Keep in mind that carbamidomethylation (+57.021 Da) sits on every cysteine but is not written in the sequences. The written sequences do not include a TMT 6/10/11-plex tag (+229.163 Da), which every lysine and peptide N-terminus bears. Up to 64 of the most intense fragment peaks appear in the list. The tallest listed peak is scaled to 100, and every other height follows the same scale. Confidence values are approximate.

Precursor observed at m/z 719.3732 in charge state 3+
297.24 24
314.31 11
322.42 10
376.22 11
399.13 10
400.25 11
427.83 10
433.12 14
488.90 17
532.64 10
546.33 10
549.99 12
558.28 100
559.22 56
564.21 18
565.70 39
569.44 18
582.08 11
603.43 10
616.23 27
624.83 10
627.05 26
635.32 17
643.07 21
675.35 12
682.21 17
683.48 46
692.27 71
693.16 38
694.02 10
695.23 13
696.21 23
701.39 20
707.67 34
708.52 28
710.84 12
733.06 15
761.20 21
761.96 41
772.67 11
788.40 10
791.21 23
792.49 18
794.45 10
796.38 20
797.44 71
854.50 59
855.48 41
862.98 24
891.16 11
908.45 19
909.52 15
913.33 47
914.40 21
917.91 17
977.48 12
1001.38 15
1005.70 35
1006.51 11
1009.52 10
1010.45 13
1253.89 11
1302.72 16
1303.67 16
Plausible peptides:
* TGGIPAQPWDIVGAMTQGQ (confidence 0.90)
Calculated monoisotopic mass: 2155.0935 Da
Share of listed intensity explained: 41%
Backbone bonds with an ion: 11 of 18
Protein match: Carbamate kinase (PAPYR_6208, A0ABQ8UFR7)
Position in protein: 69-87
Taxon: Paratrimastix pyriformis
Residues the ladder does not order: T1-I4, P5-Q7, P8-W9, Q17-G18
Ions assigned: b4 at 558.28, y7 at 692.27, b7 at 854.50, b16(2+) at 913.33, b11(2+) at 683.48, b7 13C at 855.48, y7 13C at 693.16, b18(2+) at 1005.70, b10(2+) at 627.05, y8 at 791.21, y5 at 564.21, b9(2+) at 569.44, y6 at 635.32, y12 13C at 1303.67, y12 at 1302.72, b12(2+) at 733.06, y4 at 433.12

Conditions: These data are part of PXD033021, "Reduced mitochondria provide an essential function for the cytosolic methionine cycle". The sample material stems from Paratrimastix pyriformis. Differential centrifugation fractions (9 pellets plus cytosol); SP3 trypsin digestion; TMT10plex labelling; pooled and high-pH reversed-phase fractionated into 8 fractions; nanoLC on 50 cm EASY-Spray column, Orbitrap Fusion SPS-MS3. Experimental condition: material: cells; tmt channels: differential centrifugation subcellular fractions (LOPIT). Cleaved with trypsin. Mass spectrometer: Orbitrap Fusion. Fragmentation method: CID. Fragment tolerance: 0.5 m/z.